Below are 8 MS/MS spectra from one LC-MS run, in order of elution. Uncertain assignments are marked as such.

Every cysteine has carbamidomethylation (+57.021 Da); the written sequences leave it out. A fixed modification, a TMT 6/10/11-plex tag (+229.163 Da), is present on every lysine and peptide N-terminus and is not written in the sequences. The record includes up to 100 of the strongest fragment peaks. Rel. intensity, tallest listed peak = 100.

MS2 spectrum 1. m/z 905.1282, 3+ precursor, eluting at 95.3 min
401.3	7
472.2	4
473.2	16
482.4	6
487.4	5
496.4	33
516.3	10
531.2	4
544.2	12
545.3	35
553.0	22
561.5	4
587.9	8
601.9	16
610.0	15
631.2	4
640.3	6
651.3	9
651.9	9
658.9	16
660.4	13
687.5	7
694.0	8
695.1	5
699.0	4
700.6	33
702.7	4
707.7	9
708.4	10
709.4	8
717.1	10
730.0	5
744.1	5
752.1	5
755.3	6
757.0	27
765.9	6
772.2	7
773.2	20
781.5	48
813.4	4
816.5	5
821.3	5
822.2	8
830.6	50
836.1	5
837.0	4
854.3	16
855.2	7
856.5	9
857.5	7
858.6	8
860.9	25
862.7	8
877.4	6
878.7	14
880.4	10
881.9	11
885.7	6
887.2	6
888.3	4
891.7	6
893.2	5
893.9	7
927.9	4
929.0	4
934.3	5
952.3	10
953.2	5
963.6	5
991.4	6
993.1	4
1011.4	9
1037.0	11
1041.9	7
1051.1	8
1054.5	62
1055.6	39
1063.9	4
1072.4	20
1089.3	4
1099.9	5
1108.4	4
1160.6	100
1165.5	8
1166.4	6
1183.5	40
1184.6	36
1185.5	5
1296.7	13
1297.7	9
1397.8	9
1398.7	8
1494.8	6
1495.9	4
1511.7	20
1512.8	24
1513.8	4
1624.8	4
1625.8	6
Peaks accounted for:
m/z 1054.5: y9
m/z 830.6: b13++
m/z 781.5: b13-H3PO4++
m/z 1183.5: y10
m/z 1055.6: y9 isotope
m/z 1184.6: y10 isotope
m/z 545.3: b8++
m/z 496.4: b8-H3PO4++
m/z 553.0: b9-H3PO4++ or b3-H2O
m/z 1072.4: b8-NH3 or y19++
m/z 1511.7: y13
m/z 601.9: b9++
m/z 473.2: b3-H3PO4
m/z 658.9: b10++
m/z 854.3: b7-H3PO4
m/z 610.0: b10-H3PO4++
m/z 878.7: b14++
m/z 660.4: b11-H3PO4++
m/z 1296.7: y11
m/z 544.2: b4-H3PO4
m/z 1037.0: y18++
m/z 881.9: y15++
m/z 952.3: b7
m/z 516.3: y4
m/z 717.1: b12-H3PO4++
m/z 1297.7: y11 isotope
m/z 1397.8: y12
m/z 858.6: y7
m/z 1165.5: y10-H2O
m/z 1398.7: y12 isotope
m/z 855.2: b7-H3PO4 isotope
m/z 401.3: y3
m/z 1041.9: b17++
m/z 1166.4: y10-H2O isotope
m/z 765.9: b12++
m/z 991.4: b8-H3PO4
m/z 755.3: b6-H3PO4
m/z 953.2: b7 isotope
m/z 934.3: b7-H2O
m/z 631.2: y5
m/z 1624.8: y14
m/z 1089.3: b8
m/z 993.1: b17-H3PO4++
Possible sequences: {"SSS(+79.97)APNVHINTIEPVNIDDLIR": "40%", "S(+79.97)SSAPNVHINTIEPVNIDDLIR": "30%", "SS(+79.97)SAPNVHINTIEPVNIDDLIR": "25%"}
Too few site-determining ions to place the modification firmly.

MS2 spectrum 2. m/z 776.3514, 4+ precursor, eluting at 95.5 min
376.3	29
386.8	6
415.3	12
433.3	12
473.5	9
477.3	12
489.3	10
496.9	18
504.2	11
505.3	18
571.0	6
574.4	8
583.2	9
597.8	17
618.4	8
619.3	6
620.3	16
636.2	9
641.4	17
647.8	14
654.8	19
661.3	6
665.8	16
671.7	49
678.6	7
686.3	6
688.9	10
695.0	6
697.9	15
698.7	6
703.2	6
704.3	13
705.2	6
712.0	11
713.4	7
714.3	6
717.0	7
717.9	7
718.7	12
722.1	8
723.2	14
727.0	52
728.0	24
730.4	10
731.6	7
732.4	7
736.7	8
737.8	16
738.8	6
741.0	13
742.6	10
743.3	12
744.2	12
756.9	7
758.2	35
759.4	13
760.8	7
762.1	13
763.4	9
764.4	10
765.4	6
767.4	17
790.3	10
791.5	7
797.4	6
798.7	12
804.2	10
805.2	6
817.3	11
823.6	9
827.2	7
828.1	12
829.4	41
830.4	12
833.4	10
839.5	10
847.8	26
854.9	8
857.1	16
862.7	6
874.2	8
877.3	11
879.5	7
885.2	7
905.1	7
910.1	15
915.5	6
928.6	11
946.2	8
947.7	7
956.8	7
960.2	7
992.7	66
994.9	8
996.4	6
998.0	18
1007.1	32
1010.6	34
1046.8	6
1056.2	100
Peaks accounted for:
m/z 1056.2: y16++
m/z 829.4: b6
m/z 1007.1: y15++ or y16-H3PO4++
m/z 376.3: y1
m/z 505.3: y2
m/z 641.4: b4
m/z 620.3: y3
m/z 697.9: b11++
m/z 830.4: b6 isotope
m/z 928.6: y13++
m/z 874.2: y5
m/z 854.9: y12++
m/z 956.8: y14++
m/z 879.5: y13-H3PO4++
m/z 797.4: y11++
Possible sequences: {"VLQAMGYPTGFDADIECMSS(+79.97)DEK": "55%", "VLQAMGYPTGFDADIECMS(+79.97)SDEK": "45%"}
Too few site-determining ions to place the modification firmly.

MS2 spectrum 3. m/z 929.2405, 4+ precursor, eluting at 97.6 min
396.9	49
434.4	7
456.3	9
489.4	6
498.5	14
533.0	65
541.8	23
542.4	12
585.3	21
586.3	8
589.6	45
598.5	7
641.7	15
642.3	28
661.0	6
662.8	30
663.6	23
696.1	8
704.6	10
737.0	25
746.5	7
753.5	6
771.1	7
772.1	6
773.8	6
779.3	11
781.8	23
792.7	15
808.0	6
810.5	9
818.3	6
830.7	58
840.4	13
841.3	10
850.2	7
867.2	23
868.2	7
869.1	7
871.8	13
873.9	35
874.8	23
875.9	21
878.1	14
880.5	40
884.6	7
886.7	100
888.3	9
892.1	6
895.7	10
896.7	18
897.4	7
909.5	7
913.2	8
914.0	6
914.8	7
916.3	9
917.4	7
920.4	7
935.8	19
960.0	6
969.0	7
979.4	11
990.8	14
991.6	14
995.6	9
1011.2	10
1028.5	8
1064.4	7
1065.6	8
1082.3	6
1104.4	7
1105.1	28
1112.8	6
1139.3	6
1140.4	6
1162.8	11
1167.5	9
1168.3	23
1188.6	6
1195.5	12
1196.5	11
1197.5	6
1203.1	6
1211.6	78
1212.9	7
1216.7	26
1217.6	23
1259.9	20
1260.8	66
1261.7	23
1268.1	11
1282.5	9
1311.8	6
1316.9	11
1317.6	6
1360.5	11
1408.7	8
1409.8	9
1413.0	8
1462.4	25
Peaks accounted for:
m/z 886.7: y16++ or y17-H3PO4++
m/z 1211.6: y23-H3PO4++
m/z 830.7: y15++
m/z 396.9: y7++
m/z 662.8: y12++
m/z 642.3: b4
m/z 1216.7: y22++
m/z 737.0: y20+++
m/z 585.3: b3
m/z 1259.9: y23++
m/z 935.8: y17++
m/z 792.7: y21+++ or y7
m/z 878.1: y16-H2O++ or y24+++
m/z 1360.5: y25++
m/z 1316.9: y24++
m/z 995.6: b7
m/z 456.3: b2
m/z 1282.5: b10
m/z 1028.5: b17++
m/z 1065.6: b8-NH3
m/z 1408.7: b12-H3PO4
m/z 586.3: b3 isotope
m/z 746.5: y13++
m/z 1139.3: y21-H3PO4++
Possible sequences: {"ILEGPQQSLSGS(+79.97)PLQPIPAS(+79.97)PPPQIPPGLRPR": "98%"}

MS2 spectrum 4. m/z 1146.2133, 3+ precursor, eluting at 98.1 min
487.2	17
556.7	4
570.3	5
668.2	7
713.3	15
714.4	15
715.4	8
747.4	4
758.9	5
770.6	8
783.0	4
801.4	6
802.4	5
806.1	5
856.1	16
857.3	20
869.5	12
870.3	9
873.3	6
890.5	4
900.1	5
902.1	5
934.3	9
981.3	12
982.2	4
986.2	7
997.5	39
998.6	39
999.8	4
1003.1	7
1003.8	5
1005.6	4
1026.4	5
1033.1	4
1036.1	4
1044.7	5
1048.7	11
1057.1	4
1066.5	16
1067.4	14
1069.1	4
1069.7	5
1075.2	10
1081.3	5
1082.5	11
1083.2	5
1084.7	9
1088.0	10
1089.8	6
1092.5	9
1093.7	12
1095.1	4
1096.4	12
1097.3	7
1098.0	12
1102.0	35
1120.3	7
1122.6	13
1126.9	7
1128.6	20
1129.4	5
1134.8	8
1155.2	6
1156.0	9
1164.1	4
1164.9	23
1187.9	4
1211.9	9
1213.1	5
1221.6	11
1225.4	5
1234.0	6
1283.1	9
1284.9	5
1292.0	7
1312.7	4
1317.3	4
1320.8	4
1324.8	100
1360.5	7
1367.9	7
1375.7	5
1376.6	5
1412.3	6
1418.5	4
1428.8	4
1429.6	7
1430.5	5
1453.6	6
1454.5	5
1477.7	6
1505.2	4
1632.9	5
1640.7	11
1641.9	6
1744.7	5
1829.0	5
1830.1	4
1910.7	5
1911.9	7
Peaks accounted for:
m/z 997.5: b8
m/z 487.2: y5
m/z 1066.5: y21-H3PO4++
m/z 856.1: y16++
m/z 713.3: b5
m/z 981.3: y18++
m/z 869.5: b7
m/z 1093.7: b9-NH3
m/z 1082.5: b19++
m/z 1092.5: b9-H2O
m/z 1211.9: y23-NH3++ or y23-H2O++
m/z 770.6: b6
m/z 668.2: y6
m/z 570.3: y6-H3PO4
m/z 1033.1: b19-H3PO4++
m/z 1505.2: y29++
m/z 1164.1: y22++
Possible sequences: {"VVLGDGVQLPPGDYSTT(+79.97)PGGTLFSTT(+79.97)PGGTR": "45%", "VVLGDGVQLPPGDYS(+79.97)TTPGGTLFSTT(+79.97)PGGTR": "15%", "VVLGDGVQLPPGDYST(+79.97)TPGGTLFSTT(+79.97)PGGTR": "10%", "VVLGDGVQLPPGDYSTT(+79.97)PGGTLFS(+79.97)TTPGGTR": "5%"}
Too few site-determining ions to place the modification firmly.

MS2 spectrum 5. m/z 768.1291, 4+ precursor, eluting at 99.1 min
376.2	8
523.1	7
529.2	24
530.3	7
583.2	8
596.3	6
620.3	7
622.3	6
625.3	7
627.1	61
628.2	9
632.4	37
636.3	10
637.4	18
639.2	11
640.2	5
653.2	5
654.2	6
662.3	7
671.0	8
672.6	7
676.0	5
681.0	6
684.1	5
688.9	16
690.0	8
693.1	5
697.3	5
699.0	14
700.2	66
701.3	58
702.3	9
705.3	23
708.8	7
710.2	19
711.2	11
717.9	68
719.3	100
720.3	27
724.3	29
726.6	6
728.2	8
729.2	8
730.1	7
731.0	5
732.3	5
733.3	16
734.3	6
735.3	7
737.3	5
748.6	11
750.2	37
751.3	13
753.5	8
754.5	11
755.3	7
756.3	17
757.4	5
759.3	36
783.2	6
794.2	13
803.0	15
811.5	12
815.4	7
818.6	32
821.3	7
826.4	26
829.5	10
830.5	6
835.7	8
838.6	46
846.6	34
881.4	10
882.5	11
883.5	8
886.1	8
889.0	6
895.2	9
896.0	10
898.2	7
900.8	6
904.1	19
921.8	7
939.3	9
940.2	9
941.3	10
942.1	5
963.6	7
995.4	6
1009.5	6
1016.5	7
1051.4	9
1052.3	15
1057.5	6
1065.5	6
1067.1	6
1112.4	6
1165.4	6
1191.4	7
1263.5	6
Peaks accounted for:
m/z 717.9: b10++
m/z 627.1: y5
m/z 838.6: b13-H2O++
m/z 632.4: y11++
m/z 846.6: b5
m/z 818.6: y15++
m/z 724.3: y13++
m/z 826.4: y7
m/z 529.2: y5-H3PO4
m/z 904.1: b14++
m/z 733.3: b4
m/z 688.9: y12++
m/z 803.0: b12-H2O++
m/z 829.5: b5-NH3
m/z 940.2: y17++
m/z 939.3: y8
m/z 628.2: y5 isotope
m/z 620.3: b3
m/z 1263.5: y11
m/z 830.5: b5-NH3 isotope
m/z 734.3: b4 isotope
m/z 737.3: y6-H2O
Possible sequences: {"FQDLLSEENESTALPQVLAQPSTS(+79.97)R": "40%", "FQDLLSEENESTALPQVLAQPS(+79.97)TSR": "40%", "FQDLLSEENESTALPQVLAQPST(+79.97)SR": "15%"}
Too few site-determining ions to place the modification firmly.

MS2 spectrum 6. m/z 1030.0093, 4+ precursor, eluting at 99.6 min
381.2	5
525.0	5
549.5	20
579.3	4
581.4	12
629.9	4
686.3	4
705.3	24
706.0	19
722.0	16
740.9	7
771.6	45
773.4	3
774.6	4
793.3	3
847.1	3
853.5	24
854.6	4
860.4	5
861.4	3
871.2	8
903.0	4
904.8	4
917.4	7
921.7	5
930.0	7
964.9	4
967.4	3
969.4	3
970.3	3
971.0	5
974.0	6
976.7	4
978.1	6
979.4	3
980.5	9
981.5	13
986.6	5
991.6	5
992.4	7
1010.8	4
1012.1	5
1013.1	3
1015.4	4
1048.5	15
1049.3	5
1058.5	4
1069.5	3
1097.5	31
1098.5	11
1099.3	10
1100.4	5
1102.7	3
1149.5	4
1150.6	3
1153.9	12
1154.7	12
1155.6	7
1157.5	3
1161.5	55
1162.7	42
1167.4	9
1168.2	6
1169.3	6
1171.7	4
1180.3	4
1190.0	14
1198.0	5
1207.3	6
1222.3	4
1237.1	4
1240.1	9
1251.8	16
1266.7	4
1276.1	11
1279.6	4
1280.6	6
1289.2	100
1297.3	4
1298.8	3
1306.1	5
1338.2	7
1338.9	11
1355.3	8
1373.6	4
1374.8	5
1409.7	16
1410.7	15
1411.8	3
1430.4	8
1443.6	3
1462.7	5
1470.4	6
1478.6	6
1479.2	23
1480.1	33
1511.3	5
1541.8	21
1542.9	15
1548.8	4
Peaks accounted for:
m/z 1161.5: b10
m/z 771.6: b14++
m/z 1097.5: y10
m/z 705.3: y14++
m/z 853.5: y18++
m/z 1541.8: b14
m/z 549.5: y10++
m/z 722.0: b13++
m/z 1409.7: y14
m/z 1410.7: y14 isotope
m/z 1542.9: b14 isotope
m/z 1048.5: b9
m/z 1190.0: y24++
m/z 581.4: b10++
m/z 1098.5: y10 isotope
m/z 1240.1: y25++
m/z 1430.4: y29++
m/z 1338.2: y27++
m/z 1049.3: b9 isotope
m/z 991.6: b8
m/z 860.4: b7-H2O
m/z 1373.6: y28++
Possible sequences: {"ENSGSSSIGIPIAVPTPS(+79.97)PPTIGPAAPGSAPGSQYGTMTR": "60%", "ENSGSSSIGIPIAVPT(+79.97)PSPPTIGPAAPGSAPGSQYGTMTR": "25%", "ENSGSSSIGIPIAVPTPSPPT(+79.97)IGPAAPGSAPGSQYGTMTR": "5%"}
Too few site-determining ions to place the modification firmly.

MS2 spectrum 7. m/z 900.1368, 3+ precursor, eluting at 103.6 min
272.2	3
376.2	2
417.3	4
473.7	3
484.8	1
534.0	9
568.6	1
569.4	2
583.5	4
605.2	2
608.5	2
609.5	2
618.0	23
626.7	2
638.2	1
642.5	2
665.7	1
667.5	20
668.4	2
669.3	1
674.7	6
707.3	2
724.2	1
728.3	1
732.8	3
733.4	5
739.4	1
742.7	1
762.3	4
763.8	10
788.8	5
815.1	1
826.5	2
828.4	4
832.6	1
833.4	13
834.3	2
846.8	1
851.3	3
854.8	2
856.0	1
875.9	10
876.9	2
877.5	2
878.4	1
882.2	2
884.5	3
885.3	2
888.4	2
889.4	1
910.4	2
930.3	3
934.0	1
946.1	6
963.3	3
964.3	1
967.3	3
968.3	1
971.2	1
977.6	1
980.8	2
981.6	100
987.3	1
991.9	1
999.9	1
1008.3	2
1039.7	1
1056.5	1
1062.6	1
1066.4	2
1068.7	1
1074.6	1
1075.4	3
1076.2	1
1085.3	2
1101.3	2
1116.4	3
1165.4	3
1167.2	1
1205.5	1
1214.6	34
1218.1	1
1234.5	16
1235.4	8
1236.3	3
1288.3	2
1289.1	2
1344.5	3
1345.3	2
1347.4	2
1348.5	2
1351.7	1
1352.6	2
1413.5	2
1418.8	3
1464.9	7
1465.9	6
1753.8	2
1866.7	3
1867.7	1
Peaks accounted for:
m/z 1214.6: b20++
m/z 618.0: y10++
m/z 667.5: b11-H2O++
m/z 1234.5: y10
m/z 534.0: b8++
m/z 1235.4: y10 isotope
m/z 1464.9: b12
m/z 1465.9: b12 isotope
m/z 272.2: y2
m/z 930.3: b16-H3PO4++
m/z 1347.4: y11
Possible sequences: {"LIGEPDLVVSVIPNNS(+79.97)NENIPR": "99%"}

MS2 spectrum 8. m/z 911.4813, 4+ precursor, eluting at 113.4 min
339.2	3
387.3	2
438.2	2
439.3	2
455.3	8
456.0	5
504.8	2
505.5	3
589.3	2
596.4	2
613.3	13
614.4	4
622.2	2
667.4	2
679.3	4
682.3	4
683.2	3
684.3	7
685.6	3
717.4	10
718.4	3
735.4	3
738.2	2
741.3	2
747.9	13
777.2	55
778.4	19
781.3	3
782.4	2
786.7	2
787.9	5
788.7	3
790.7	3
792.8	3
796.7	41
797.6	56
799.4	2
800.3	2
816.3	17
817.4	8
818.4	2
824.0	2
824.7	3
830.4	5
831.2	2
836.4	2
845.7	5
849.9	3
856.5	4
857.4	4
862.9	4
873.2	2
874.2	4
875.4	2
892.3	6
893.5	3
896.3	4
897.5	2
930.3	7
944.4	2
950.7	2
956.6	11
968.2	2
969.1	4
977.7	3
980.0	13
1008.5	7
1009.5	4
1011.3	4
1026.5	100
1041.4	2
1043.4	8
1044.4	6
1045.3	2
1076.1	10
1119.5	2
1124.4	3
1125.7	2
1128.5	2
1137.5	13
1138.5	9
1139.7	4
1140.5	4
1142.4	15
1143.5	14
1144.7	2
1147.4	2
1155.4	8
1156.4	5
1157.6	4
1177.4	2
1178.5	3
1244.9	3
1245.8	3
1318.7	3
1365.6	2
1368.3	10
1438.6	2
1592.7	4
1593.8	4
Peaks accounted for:
m/z 1026.5: y18++ or b17++
m/z 777.2: b5
m/z 796.7: y14++ or b13++
m/z 778.4: b5 isotope
m/z 1137.5: y10
m/z 613.3: y5
m/z 1138.5: y10 isotope
m/z 1155.4: b9
m/z 1008.5: y9
m/z 684.3: y6
m/z 1156.4: b9 isotope
m/z 874.2: b6
m/z 1009.5: y9 isotope
m/z 679.3: b5-H3PO4
m/z 614.4: y5 isotope
m/z 875.4: b6 isotope
m/z 1365.6: b11
Possible sequences: {"GPS(+79.97)PEPPPSPLQVPTYPQLTLEVPQAPEVLR": "98%"}

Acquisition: In terms of species, the sample is from Homo sapiens. The sample: strain: HEK293T; material: cells; extract: phosphopeptide enrichment (Fe-NTA); fraction: 6. Protein digestion was performed with trypsin. Acquisition: CID on Orbitrap Fusion Lumos. Fragment tolerance: 0.5 m/z.